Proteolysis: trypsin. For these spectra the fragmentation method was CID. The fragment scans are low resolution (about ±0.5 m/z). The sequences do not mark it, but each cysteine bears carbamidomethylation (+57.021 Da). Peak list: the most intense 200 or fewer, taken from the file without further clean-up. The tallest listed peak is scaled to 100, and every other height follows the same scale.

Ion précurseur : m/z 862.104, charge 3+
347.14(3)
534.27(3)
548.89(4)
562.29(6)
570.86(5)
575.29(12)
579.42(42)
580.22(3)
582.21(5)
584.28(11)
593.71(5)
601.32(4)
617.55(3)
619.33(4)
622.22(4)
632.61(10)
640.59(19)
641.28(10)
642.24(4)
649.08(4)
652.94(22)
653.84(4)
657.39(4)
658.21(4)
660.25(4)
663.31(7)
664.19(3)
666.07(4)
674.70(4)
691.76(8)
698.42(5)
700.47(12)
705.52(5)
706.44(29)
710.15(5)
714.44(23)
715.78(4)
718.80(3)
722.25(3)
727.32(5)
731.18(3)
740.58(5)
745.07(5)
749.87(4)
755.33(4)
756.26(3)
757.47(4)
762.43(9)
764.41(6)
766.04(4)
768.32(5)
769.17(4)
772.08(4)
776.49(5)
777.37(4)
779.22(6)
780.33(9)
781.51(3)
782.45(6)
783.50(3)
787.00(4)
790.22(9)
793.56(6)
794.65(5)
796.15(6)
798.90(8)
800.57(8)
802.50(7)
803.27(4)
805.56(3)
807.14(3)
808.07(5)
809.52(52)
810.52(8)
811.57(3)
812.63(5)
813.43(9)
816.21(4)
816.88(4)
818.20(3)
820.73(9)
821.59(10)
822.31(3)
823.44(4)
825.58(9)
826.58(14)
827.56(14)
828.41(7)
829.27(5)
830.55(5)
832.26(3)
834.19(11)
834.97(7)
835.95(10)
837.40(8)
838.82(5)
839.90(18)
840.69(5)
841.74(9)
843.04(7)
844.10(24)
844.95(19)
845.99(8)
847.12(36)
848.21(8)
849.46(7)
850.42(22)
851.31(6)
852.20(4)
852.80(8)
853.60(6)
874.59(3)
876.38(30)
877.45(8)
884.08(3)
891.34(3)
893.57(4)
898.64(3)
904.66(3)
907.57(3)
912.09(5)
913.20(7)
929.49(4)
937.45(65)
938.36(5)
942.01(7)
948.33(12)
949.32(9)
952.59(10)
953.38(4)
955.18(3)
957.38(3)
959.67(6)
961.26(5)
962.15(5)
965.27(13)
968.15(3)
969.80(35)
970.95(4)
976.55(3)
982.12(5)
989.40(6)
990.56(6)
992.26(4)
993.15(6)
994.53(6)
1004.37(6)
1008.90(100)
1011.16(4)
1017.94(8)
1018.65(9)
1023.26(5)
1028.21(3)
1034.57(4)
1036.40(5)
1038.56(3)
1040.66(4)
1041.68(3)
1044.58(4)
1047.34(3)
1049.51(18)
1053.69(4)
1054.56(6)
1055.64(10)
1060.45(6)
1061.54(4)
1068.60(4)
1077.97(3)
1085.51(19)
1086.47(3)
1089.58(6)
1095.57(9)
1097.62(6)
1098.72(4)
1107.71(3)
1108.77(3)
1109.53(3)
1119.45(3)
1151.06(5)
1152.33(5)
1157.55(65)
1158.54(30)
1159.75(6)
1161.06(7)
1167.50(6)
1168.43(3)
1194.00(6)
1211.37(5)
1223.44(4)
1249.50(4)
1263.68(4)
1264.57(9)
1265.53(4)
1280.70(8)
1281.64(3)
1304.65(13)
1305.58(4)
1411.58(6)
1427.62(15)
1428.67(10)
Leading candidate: LYQM(ox)QESGTLLFPAINVNDSVTK, probability 0.99
Modified residues: oxidation on M4
Formula: C114H182N28O38S
Calculated mass: 2583.2891 Da
Bond coverage: 7 of 22
Measured neutral mass: 2583.290 Da
Residues the ladder does not order: L1-L10, P13-I15, V17-N18, D19-S20, V21-K23
Peak annotations: 347.14 (y3) | 762.43 (y7) | 876.38 (y8) | 1157.55 (y11) | 579.42 (y11^2) | 1304.65 (y12) | 652.94 (y12^2) | 1167.50 (b10) | 1280.70 (b11) | 641.28 (b11^2) | 1427.62 (b12) | 714.44 (b12^2) | 1018.65 (b18^2) | 700.47 (y13-18^2) | 835.95 (y16-18^2) | 952.59 (b17-18^2) | 877.45 (y8 iso1) | 1158.54 (y11 iso1) | 1168.43 (b10 iso1) | 1281.64 (b11 iso1) | 1305.58 (y12 iso1) | 1428.67 (b12 iso1)